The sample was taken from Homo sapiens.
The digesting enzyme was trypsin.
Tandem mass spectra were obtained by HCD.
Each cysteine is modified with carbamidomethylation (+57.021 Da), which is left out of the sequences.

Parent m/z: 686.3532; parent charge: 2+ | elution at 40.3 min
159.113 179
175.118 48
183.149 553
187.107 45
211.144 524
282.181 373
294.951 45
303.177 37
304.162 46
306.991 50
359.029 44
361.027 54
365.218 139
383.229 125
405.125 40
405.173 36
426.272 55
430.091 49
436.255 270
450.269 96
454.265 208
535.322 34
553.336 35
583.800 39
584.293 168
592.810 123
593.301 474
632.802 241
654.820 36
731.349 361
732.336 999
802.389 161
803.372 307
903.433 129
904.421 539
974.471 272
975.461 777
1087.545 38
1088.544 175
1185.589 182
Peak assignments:
y1 +R: 175.12
y2 +Q(+0.98): 304.16
y6: 732.34
y7 +A: 803.37
y8 +T: 904.42
y9 +A: 975.46
y10 +L: 1088.54
y11 +P: 1185.59
y11²⁺: 593.30
b2 +SV: 187.11
y11-H2O²⁺: 584.29
b5-H2O: 450.27
a2: 159.11
int PL-CO: 183.15
int PL: 211.14
int PLA: 282.18
int PLAT: 383.23
int PLATA: 454.27
Interpretation: SVPLATAPMAEQ(+0.98)R (fairly confident, 90%)
Modified residues: deamidation on Q12 | Elemental formula: C58H98N16O20S | Monoisotopic mass: 1370.6864 Da | Error: +4.0 ppm | Matched intensity: 72% | Protein: Coatomer subunit gamma-1 (COPG1, Q9Y678) | Protein positions: 578-590 | Order taken from the database: S1-V2, P8-E11